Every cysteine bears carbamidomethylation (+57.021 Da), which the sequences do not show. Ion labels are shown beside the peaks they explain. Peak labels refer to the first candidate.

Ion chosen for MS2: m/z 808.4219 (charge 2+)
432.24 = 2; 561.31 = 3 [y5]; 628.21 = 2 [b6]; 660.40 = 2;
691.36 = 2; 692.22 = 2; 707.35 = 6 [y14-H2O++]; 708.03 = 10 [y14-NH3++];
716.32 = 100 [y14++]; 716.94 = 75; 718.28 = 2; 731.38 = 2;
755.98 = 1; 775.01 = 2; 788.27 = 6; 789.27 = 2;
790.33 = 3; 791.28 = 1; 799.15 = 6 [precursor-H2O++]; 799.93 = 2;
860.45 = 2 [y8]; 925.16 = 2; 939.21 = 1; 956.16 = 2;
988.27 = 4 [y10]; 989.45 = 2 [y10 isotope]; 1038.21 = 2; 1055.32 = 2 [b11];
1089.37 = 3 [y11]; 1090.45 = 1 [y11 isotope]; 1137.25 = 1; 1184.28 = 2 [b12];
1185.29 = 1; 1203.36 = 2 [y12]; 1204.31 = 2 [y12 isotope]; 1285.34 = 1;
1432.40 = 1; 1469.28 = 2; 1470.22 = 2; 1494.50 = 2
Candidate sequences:
  ALPMNTGAEAVETAIK (high, 99%)
Mods: none | Calculated mass: 1614.8287 Da | Precursor mass error: +0.3 ppm | Explained intensity: 55% | Bond coverage: 7 of 15 | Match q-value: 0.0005 | Stretches of unproven order: A1-L2, P3-M4, G7-A8, E9-V11, T13-K16

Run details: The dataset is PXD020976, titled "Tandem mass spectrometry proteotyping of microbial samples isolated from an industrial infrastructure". The digesting enzyme was trypsin. Spectra were acquired on LTQ Orbitrap. Fragment m/z values are accurate only to about 0.5.